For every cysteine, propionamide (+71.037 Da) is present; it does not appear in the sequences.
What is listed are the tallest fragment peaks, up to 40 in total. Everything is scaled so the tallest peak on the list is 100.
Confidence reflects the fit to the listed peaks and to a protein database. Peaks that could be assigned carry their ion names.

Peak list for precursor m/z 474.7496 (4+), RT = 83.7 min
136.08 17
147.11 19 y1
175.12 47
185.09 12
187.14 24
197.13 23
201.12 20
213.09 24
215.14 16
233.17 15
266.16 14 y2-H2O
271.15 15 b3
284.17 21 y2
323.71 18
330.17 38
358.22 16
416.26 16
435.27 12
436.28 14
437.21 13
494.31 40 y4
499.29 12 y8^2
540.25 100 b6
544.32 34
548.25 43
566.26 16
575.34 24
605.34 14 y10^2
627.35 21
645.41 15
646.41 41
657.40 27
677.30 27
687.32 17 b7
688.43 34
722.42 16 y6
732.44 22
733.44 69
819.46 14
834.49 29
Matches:
1) GGRPGDFPDFKDIPLHK - very high
PTMs: none
Elemental formula: C87H130N24O24
Calculated mass: 1894.9690 Da
Precursor mass error: +0.2 ppm
Bond coverage: 8 of 16
Protein: Uncharacterized protein (PANT1444_LOCUS19382, A0A7S0I1K4)
Residues: 145-161
Neutral mass: 1894.969 Da
Order taken from the database: G1-R3, P4-D6, P8-D9, F10-K11, D12-I13, P14-L15

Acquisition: Experimental condition: method: Q Exactive HF. Digestion enzyme: trypsin. Fragmentation mode: HCD.